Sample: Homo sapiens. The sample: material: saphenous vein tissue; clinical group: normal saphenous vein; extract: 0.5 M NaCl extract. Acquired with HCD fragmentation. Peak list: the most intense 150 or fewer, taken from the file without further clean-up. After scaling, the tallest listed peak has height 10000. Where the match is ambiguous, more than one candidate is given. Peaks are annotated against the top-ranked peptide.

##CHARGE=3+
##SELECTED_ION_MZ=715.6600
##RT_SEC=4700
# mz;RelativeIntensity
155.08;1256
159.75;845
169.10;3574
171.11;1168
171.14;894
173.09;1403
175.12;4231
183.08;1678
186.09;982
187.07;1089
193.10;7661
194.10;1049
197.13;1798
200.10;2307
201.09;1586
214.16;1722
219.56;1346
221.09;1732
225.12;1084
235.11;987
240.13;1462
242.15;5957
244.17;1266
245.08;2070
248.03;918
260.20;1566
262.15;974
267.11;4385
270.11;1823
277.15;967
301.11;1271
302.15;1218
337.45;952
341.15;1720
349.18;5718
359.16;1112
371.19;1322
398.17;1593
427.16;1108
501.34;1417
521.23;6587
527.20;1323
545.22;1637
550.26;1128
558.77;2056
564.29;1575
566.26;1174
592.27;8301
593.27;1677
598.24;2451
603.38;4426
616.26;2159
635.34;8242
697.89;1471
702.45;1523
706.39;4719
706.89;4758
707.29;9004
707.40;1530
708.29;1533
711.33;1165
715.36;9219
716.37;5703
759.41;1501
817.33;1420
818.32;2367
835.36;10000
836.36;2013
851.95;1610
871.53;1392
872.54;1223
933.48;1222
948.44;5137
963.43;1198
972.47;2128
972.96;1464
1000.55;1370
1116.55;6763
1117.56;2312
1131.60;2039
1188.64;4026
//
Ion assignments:
169.10	internal PA
173.09	a2
175.12	y1
183.08	b2-H2O
186.09	internal QG
187.07	internal AD
201.09	b2
214.16	internal LQ-CO
242.15	internal LQ
262.15	y2
270.11	b3-H2O
301.11	internal QGD
341.15	b4-H2O
349.18	y3
359.16	b4
371.19	internal DAAL
398.17	internal QGDP
521.23	y5
527.20	b6-H2O
545.22	b6
550.26	y11-NH3 2+
558.77	y11 2+
592.27	y6
593.27	y6 13C
598.24	b7-H2O
616.26	b7
707.29	y7
708.29	y7 13C
711.33	b8-H2O
818.32	y8-NH3
835.36	y8
836.36	y8 13C
948.44	y9
1116.55	y11
1117.56	y11 13C
ID: AESADAALQGDPALQDAGDSSR (confidence 99%)
Modifications: none
Molecular formula: C85H137N27O38
Calculated mass: 2143.9618 Da
Mass error: -1.7 ppm
Share of listed intensity explained: 50%
Cleavages seen: 13 of 21
Source protein: Glycophorin-C (GYPC, P04921)